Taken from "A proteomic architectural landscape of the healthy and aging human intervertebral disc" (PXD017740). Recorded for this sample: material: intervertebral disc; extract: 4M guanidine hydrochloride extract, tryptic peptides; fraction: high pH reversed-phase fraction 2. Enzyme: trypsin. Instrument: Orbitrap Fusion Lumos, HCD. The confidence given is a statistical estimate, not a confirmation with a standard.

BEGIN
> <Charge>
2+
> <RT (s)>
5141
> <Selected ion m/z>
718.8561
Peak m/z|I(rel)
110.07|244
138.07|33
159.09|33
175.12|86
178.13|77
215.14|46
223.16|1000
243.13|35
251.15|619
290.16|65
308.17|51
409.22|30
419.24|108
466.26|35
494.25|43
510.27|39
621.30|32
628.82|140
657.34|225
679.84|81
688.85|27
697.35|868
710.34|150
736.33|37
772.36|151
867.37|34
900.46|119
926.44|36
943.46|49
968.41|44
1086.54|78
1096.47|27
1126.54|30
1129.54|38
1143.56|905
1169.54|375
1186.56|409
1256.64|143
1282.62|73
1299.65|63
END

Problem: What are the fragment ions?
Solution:
ion	m/z
y1+ +R	175.12
y3+ +AY	409.22
y4+ +T	510.27
y5+ +F	657.34
y6+ +D	772.36
y7+ +K[+43.0058]	943.46
y8+ +W	1129.54
y9+ +G	1186.56
y10+ +I	1299.65
b2+ +HI	251.15
b3+ +G	308.17
b4+ +W	494.25
y7-NH3+	926.44
y9-NH3+	1169.54
y10-NH3+	1282.62
b3-H2O+	290.16
a2+	223.16
a4+	466.26
parent-NH3++	710.34
immonium H	110.07
immonium W	159.09

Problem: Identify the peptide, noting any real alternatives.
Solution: HIGWK[+43.0058]DFTAYR
Probability: 90%

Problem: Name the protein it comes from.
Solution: Thrombospondin-1 (THBS1, P07996), residues 1099 to 1109.